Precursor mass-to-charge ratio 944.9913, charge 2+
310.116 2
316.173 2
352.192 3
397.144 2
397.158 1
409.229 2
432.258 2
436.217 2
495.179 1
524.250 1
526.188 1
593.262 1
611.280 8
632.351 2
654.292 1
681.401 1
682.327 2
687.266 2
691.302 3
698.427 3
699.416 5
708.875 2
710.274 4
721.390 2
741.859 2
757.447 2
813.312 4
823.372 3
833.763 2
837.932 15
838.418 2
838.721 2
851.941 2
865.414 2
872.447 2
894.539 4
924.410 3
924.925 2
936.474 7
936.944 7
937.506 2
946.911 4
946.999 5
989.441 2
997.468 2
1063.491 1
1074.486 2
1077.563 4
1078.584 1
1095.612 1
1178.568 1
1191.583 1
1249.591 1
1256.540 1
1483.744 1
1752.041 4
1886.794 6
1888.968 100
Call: LTHGDSPSEAPVGPLGQVK 0.90
Mods: none; Chemical formula: C82H133N23O28; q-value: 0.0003; Protein match: Extended synaptotagmin-1 (Esyt1, Q3U7R1); Location: 946-964; Organism: Mus musculus; Order not shown by the fragments: L1-T2, P7-E9, P11-V12, G13-K19
Annotated peaks: b3 (352.192), b4 (409.229), b5 (524.250), b6-H2O (593.262), b6 (611.280), y7-NH3 (681.401), y7 (698.427), y17++ (837.932), y9 (894.539), b9 (924.410), prec-NH3++ (936.474), b11-H2O (1074.486), b12 (1191.583)

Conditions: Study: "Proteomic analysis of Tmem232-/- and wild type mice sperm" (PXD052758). The sample comes from Mus musculus. Experimental condition: material: sperm from caudal epididymis; time: 8 weeks old; multiplexed genotypes: Tmem232 knockout and wild type. Cleaved with trypsin. Which instrument? timsTOF Pro. Charge deconvolution was applied to those fragments whose charge was readable.